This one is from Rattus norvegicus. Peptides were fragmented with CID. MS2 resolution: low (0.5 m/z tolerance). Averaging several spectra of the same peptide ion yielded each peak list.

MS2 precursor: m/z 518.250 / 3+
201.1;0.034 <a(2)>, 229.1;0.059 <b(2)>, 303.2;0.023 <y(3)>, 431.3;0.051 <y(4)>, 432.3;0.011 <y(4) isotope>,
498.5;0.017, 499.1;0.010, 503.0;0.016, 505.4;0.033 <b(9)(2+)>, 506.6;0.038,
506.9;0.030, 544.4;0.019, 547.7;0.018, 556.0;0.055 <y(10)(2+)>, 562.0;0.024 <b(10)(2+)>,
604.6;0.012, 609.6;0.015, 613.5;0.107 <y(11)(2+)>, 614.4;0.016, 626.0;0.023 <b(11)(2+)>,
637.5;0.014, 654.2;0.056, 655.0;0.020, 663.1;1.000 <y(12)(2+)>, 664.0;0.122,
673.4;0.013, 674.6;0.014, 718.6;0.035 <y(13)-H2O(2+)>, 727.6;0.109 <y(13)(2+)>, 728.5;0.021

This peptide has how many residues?
The peptide is 14 residues long.

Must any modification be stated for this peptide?
No modifications to list.

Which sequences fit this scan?
VEVDDHGQELQAGR
Confidence: 99%
Runners-up: none

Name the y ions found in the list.
y3, y4, y10, y11, y12 and y13.

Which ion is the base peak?
The ion observed at m/z 663.1 is y(12)(2+). It represents the last 12 residues (VDDHGQELQAGR), charge 2+.